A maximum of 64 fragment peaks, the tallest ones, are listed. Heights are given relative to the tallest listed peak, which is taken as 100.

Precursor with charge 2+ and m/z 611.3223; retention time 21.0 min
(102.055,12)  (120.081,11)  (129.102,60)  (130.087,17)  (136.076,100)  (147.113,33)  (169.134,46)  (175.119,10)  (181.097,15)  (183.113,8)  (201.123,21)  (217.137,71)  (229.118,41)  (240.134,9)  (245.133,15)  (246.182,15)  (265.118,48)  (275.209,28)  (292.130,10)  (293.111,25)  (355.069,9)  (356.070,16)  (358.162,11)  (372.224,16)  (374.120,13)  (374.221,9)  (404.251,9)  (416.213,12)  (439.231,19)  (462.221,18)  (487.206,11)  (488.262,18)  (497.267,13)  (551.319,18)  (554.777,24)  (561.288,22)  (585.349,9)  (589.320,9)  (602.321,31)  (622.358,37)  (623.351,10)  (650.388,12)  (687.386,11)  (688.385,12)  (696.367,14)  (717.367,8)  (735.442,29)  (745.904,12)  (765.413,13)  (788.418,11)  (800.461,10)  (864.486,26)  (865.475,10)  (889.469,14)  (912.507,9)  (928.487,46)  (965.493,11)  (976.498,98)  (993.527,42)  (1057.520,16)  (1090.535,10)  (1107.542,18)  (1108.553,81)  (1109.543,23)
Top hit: IDEELAFEKK
Confidence: confident
Molecular formula: C55H88N12O19; Monoisotopic mass: 1220.6289 Da; Explained intensity: 49%; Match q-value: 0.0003; From protein: Cell division protein FtsZ (ftsZ, F0RDT7); Taxon: Cellulophaga lytica; Measured neutral mass: 1220.630 Da; Specificity: one end was not made by the enzyme; Order not fixed by the main ion series: none
Assignments: imm. E 102.055; imm. F 120.081; y1-H2O 129.102; y1-NH3 130.087; y1 147.113; a2 201.123; b2 229.118; y2 275.209; b3 358.162; DEE internal 374.120; y3 404.251; b4 487.206; y8-H2O^2 488.262; y8^2 497.267; y4 551.319; y9^2 554.777; p-H2O^2 602.321; y5 622.358; y6 735.442; y7 864.486; y8-NH3 976.498; y8 993.527; b9-H2O 1057.520; y9-H2O 1090.535; y9 1108.553

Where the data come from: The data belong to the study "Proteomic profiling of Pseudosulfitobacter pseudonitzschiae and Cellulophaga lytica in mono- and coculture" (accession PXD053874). The study covers Cellulophaga lytica and Pseudosulfitobacter pseudonitzschiae. Recorded for this sample: material: cells from agar colonies; medium: RMAR agar (1.2% agar). The protease here was trypsin. MS/MS on Orbitrap Exploris 480, fragmentation by HCD.